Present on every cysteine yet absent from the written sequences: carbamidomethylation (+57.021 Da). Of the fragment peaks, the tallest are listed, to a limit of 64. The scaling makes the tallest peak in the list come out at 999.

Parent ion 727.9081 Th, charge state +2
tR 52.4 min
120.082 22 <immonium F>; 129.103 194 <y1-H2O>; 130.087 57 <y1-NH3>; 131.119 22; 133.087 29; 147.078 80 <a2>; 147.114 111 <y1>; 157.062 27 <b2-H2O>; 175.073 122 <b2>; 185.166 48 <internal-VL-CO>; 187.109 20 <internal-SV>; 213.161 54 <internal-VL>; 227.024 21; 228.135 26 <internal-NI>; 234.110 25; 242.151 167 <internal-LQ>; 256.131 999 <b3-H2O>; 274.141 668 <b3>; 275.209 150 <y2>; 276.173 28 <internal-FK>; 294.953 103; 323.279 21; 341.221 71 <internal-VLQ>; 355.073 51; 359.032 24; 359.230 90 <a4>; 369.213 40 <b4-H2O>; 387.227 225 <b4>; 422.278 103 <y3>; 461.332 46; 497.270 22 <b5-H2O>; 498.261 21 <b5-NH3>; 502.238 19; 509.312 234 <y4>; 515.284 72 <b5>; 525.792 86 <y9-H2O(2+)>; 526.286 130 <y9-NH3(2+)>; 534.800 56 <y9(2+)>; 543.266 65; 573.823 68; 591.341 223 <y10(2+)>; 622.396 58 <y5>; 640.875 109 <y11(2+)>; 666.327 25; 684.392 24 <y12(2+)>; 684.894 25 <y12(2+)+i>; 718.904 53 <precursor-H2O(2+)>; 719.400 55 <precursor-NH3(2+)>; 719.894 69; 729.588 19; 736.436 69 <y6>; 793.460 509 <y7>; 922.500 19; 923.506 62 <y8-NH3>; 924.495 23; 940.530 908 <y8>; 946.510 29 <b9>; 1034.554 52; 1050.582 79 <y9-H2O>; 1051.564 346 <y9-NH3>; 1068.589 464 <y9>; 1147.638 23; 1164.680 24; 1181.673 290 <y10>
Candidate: SSVLQFGNISFKK 99%
Modified residues: none
Formula: C67H107N17O19
Precursor error: +6.0 ppm
Matched intensity: 91%
Bond coverage: 12 of 12
Protein: Myosin-10 (MYH10, P35580)
Position in protein: 351-363
Neutral mass: 1453.802 Da
Order taken from the database: none

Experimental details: Biological source: Homo sapiens. Fragmentation by HCD.